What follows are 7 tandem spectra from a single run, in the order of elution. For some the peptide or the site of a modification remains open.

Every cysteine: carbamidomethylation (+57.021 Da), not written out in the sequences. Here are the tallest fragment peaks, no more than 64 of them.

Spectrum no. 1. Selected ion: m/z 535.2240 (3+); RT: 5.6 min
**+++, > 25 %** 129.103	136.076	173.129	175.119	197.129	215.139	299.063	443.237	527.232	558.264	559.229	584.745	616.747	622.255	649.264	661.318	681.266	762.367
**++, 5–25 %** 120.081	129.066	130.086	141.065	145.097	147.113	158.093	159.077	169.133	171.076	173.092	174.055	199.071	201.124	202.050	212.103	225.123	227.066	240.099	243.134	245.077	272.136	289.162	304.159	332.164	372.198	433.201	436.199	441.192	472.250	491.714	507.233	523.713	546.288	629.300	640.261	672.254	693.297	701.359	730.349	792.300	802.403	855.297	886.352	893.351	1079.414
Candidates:
1. KSSSTSESGDSDNM(ox)R (0.60)
Measured neutral mass: 1602.650 Da
Explained peaks: {"158.093": "y1-17", "175.119": "y1", "372.198": "y3-64", "436.199": "y3", "584.745": "b12^2", "792.300": "y7-18"}

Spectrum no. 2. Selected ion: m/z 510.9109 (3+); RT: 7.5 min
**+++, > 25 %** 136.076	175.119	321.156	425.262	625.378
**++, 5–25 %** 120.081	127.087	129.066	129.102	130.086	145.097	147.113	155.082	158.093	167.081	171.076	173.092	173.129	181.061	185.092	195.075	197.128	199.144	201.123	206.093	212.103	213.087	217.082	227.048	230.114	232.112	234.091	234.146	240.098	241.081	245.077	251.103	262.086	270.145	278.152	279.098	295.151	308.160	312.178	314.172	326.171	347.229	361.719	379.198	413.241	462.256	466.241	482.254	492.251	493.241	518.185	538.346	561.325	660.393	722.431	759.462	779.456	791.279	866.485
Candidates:
1. (ac)-MSEMSIDRNIHR (0.90)
Precursor mass error: +2.0 ppm | Species: Homo sapiens | Measured neutral mass: 1529.711 Da | Order not shown by the fragments: M1-S5, I6-N9
Explained peaks: {"158.093": "y1-17", "175.119": "y1", "295.151": "y2-17", "312.178": "y2", "425.262": "y3", "462.256": "y7^2"}

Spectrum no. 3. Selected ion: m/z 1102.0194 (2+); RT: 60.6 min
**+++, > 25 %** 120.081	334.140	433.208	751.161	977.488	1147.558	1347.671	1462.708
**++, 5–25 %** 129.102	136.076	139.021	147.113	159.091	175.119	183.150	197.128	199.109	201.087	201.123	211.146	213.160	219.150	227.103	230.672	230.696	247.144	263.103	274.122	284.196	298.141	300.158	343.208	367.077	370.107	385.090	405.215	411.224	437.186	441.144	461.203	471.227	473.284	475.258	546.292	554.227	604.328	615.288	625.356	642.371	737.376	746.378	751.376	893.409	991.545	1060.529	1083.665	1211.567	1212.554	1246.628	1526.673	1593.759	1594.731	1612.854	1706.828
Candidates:
1. ADFVLMDTVSM(ox)PEFMANLR (0.98)
Precursor mass error: +3.8 ppm | Species: Homo sapiens | Measured neutral mass: 2202.024 Da | Order not shown by the fragments: A1-F3, M6-T8, S10-M11, P12-F14, A16-L18
Explained peaks: {"120.081": "immonium F", "175.119": "y1", "334.140": "b3", "405.215": "a4", "433.208": "b4", "473.284": "y4", "475.258": "internal DFVL", "546.292": "b5", "604.328": "y5", "893.409": "b8", "977.488": "y8", "1060.529": "y9-64", "1147.558": "y10-64", "1211.567": "y10", "1246.628": "y11-64", "1347.671": "y12-64", "1462.708": "y13-64", "1706.828": "y15-64"}

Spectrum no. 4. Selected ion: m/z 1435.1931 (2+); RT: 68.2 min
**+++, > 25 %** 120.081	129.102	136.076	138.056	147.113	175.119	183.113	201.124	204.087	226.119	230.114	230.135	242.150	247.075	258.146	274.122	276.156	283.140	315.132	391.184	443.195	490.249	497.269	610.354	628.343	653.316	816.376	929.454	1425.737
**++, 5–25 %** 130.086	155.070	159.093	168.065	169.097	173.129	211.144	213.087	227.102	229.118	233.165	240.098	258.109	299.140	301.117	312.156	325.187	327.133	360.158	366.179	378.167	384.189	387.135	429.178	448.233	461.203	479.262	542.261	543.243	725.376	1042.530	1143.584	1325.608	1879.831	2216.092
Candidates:
1. MDLTVNGEQLDLDPGQTLIYYVDEK (0.99)
Precursor mass error: -0.8 ppm | Species: Homo sapiens | Measured neutral mass: 2868.372 Da | Order not shown by the fragments: M1-D2, V5-D13, P14-Q16
Explained peaks: {"129.102": "y1-18", "130.086": "y1-17", "136.076": "immonium Y", "147.113": "y1", "247.075": "b2", "258.146": "y2-18", "276.156": "y2", "283.140": "internal PGQ", "315.132": "internal GEQ", "360.158": "b3", "378.167": "internal YVD", "384.189": "internal PGQT", "391.184": "y3", "443.195": "b4-18", "461.203": "b4", "490.249": "y4", "497.269": "internal PGQTL", "542.261": "b5-18", "610.354": "internal PGQTLI", "653.316": "y5", "816.376": "y6", "929.454": "y7", "1042.530": "y8", "1143.584": "y9", "1425.737": "y12"}

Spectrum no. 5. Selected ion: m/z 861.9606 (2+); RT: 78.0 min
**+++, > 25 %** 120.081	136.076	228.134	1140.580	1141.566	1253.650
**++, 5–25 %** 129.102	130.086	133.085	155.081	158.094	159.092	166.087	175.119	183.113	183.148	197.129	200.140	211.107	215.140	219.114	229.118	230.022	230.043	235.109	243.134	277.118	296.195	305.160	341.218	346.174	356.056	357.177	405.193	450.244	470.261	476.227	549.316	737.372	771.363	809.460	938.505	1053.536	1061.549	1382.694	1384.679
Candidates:
1. LNIEISDEFLVQFR (0.99)
Precursor mass error: +4.5 ppm | Species: Homo sapiens | Measured neutral mass: 1721.907 Da | Order not shown by the fragments: L1-N2, I5-S6, F9-L10, Q12-F13
Explained peaks: {"120.081": "immonium F", "158.094": "y1-17", "175.119": "y1", "200.140": "a2", "211.107": "b2-17", "215.140": "internal IE-28", "228.134": "b2", "243.134": "internal IE", "277.118": "internal EF", "305.160": "y2-17", "341.218": "b3", "357.177": "internal NIE", "450.244": "y3", "470.261": "b4", "549.316": "y4", "809.460": "y6", "938.505": "y7", "1053.536": "y8", "1253.650": "y10", "1382.694": "y11"}

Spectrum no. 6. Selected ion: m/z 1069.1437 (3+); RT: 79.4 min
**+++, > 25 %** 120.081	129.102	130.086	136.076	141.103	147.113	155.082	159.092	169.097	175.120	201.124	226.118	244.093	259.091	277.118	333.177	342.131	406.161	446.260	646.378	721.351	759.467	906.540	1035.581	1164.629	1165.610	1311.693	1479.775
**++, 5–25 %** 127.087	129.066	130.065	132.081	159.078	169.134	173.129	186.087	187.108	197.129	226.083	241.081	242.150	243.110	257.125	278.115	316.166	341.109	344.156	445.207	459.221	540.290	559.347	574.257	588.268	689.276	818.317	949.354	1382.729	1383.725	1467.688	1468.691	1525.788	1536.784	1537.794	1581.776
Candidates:
1. AGQSSEEEMYNNEEAGPAFEEFLSLIGEK (0.99)
Precursor mass error: +0.4 ppm | Species: Homo sapiens | Measured neutral mass: 3204.409 Da | Order not shown by the fragments: A1-G2, S5-E7, Y10-A15, G27-E28
Explained peaks: {"120.081": "immonium F", "127.087": "internal GP-28", "129.066": "b2", "129.102": "y1-18", "130.086": "y1-17", "136.076": "immonium Y", "141.103": "internal PA-28", "147.113": "y1", "155.082": "internal GP", "169.097": "internal PA", "173.129": "internal LS-28", "186.087": "internal GQ", "201.124": "internal LS", "226.083": "internal NE-18", "226.118": "internal AGP", "241.081": "internal EE-18", "244.093": "internal NE", "257.125": "b3", "259.091": "internal EE", "277.118": "internal FE", "278.115": "internal YN", "316.166": "internal PAF", "333.177": "y3", "344.156": "b4", "406.161": "internal FEE", "445.207": "internal PAFE", "446.260": "y4", "559.347": "y5", "646.378": "y6", "689.276": "b7", "759.467": "y7", "818.317": "b8", "906.540": "y8", "949.354": "b9", "1035.581": "y9", "1164.629": "y10", "1311.693": "y11", "1382.729": "y12", "1383.725": "y12 isotope", "1479.775": "y13", "1536.784": "y14", "1537.794": "y14 isotope"}

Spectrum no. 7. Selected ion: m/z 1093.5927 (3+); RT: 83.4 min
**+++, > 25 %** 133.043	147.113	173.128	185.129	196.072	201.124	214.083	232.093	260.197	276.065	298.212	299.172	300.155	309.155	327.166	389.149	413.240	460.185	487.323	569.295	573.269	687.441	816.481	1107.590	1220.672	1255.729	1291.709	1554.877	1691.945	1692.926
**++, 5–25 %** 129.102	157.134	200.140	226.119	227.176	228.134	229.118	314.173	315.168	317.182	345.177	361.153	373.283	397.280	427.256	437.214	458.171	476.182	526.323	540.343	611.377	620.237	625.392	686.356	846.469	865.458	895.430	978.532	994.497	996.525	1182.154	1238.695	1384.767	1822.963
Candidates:
1. GSSLCDIAILVVDIMHGLEPQTIESINLLK (0.90)
Precursor mass error: +8.0 ppm | Species: Homo sapiens | Measured neutral mass: 3277.756 Da | Order not shown by the fragments: G1-S3, C5-D6, I7-I14, G17-L18, P20-I23, S25-I26
Explained peaks: {"129.102": "y1-18", "133.043": "immonium C(cam)", "147.113": "y1", "214.083": "b3-18", "232.093": "b3", "260.197": "y2", "298.212": "internal IAI", "300.155": "internal DIA", "314.173": "internal VVD", "315.168": "internal SIN", "317.182": "a4", "327.166": "b4-18", "345.177": "b4", "361.153": "internal SLC", "373.283": "y3", "389.149": "internal LCD", "397.280": "internal AILV", "413.240": "internal DIAI", "427.256": "internal LVVD", "437.214": "internal HGLE", "460.185": "internal CDIA", "476.182": "internal SLCD", "487.323": "y4", "569.295": "internal PQTIE", "620.237": "b6", "687.441": "y6", "816.481": "y7", "846.469": "y15^2", "1238.695": "y11-17", "1255.729": "y11", "1384.767": "y12", "1554.877": "y14", "1691.945": "y15", "1822.963": "y16"}

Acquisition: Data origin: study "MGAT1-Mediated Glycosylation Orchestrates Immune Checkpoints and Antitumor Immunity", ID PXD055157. The sample derives from Homo sapiens. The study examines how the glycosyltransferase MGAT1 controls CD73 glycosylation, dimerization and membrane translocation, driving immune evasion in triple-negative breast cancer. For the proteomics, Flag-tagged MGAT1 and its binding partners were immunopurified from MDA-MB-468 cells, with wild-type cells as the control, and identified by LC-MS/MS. Experimental condition: strain: MDA-MB-468; material: cell lysate; extract: anti-Flag immunopurification, on-bead digest. The sample was digested using trypsin. The spectra come from Q Exactive Plus, and fragmentation was by HCD.